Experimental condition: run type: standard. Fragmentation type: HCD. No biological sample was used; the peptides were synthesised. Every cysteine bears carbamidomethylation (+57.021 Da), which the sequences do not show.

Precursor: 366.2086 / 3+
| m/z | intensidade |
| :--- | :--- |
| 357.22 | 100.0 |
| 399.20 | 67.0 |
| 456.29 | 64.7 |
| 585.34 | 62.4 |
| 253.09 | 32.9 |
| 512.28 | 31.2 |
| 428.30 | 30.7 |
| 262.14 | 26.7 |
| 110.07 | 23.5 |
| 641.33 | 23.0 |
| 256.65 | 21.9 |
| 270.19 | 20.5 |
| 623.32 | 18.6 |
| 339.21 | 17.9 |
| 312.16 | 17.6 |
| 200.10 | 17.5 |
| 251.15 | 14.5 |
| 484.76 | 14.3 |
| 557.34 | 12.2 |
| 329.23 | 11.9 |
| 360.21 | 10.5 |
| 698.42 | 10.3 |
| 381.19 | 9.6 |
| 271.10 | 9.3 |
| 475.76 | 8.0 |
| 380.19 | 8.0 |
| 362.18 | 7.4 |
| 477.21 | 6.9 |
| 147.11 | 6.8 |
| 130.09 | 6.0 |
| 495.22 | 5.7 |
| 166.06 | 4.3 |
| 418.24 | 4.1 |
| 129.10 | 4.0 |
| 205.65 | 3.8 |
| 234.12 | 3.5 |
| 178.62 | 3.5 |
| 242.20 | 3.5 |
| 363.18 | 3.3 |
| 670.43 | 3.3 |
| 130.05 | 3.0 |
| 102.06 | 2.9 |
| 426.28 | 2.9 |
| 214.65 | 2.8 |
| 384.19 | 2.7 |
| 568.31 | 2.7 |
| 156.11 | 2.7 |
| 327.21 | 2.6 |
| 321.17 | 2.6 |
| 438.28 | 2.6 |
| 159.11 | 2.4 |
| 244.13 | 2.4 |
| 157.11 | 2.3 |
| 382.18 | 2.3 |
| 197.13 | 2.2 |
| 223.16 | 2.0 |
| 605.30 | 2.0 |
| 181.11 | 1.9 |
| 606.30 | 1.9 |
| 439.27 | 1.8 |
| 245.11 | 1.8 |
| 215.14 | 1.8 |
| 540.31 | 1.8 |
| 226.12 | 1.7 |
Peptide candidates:
* RLSVEIHDK, 0.99
Mods: none | Molecular formula: C47H81N15O15 | Theoretical neutral mass: 1095.6037 Da | Order not shown by the fragments: R1-L2
Assigned peaks: 357.22 b_3, 399.20 y_3, 456.29 b_4, 585.34 b_5, 253.09 int. HD, 512.28 y_4, 428.30 a_4, 262.14 y_2, 110.07 immonium H, 641.33 y_5, 256.65 y_4^2, 270.19 b_2, 623.32 y_5-18, 339.21 b_3-18, 312.16 y_5-18^2, 200.10 y_3^2, 251.15 int. IH, 557.34 a_5, 329.23 a_3, 360.21 parent-18^3, 698.42 b_6, 381.19 y_3-18, 475.76 b_8^2, 380.19 int. EIH, 362.18 int. EIH-18, 147.11 y_1, 130.09 y_1-17, 418.24 b_7^2, 129.10 y_1-18, 242.20 a_2, 670.43 a_6, 102.06 immonium E, 568.31 b_5-17, 321.17 y_5^2, 438.28 b_4-18, 244.13 y_2-18, 223.16 int. IH-28, 439.27 b_4-17, 245.11 y_2-17